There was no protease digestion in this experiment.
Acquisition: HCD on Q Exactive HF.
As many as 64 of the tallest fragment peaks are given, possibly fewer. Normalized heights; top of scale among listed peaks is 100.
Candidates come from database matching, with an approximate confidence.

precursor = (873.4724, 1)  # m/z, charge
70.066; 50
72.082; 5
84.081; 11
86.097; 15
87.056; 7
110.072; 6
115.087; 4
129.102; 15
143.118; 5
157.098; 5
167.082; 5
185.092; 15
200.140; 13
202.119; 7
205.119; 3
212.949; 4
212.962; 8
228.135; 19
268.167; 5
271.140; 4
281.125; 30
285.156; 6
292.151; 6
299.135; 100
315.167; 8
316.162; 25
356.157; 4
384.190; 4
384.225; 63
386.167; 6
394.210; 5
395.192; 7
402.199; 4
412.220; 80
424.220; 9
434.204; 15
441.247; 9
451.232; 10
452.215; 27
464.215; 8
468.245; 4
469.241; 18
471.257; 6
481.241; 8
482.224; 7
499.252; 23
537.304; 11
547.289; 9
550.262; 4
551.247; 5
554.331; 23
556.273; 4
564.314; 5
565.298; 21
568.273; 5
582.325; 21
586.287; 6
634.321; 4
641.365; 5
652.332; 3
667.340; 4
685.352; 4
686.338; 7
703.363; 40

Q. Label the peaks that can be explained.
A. [(70.07, "imm(P)"), (72.08, "imm(V)"), (86.10, "imm(L/I)"), (87.06, "imm(N)"), (143.12, "a2"), (205.12, "y2"), (268.17, "b3"), (281.13, "int PSN-18"), (292.15, "y3"), (299.14, "int PSN"), (315.17, "int SNI"), (402.20, "int SNIS"), (412.22, "int LPSN"), (441.25, "a5"), (451.23, "b5-18"), (452.22, "b5-17"), (469.24, "b5"), (499.25, "int PSNIS"), (554.33, "a6"), (564.31, "b6-18"), (565.30, "b6-17"), (582.33, "b6"), (586.29, "int PSNISS"), (652.33, "b7-17"), (685.35, "y7-18"), (686.34, "y7-17"), (703.36, "y7")]

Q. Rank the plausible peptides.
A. GLPSNISSV (98%)

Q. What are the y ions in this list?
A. y2, y3 and y7.

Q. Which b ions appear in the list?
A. b3, b5 and b6.